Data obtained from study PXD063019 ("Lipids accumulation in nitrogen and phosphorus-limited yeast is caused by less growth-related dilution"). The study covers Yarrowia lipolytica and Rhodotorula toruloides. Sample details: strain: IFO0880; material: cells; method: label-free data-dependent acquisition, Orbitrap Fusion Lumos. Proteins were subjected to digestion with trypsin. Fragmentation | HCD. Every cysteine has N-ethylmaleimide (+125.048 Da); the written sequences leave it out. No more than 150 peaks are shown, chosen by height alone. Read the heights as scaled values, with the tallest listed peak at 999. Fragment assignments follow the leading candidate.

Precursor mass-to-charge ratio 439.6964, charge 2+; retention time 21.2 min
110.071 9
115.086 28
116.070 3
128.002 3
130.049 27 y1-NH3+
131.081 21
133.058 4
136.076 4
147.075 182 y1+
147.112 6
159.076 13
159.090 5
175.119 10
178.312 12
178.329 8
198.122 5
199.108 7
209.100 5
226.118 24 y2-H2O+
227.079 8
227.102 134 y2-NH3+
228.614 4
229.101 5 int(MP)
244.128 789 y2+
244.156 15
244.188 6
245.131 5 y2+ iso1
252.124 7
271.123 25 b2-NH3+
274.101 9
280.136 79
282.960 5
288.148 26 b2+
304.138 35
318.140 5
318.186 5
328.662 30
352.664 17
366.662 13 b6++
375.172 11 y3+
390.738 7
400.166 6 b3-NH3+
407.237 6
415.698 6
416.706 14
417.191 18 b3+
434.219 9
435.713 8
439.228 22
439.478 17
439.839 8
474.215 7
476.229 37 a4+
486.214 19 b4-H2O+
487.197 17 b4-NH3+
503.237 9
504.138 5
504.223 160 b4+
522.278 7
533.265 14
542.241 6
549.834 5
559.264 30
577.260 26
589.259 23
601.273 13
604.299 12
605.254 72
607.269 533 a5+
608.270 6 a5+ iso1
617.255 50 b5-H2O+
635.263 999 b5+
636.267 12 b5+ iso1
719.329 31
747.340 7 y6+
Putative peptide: MRESMPQ
Match confidence: high
Runners-up: none found
Error: -0.4 ppm | Order not shown by the fragments: none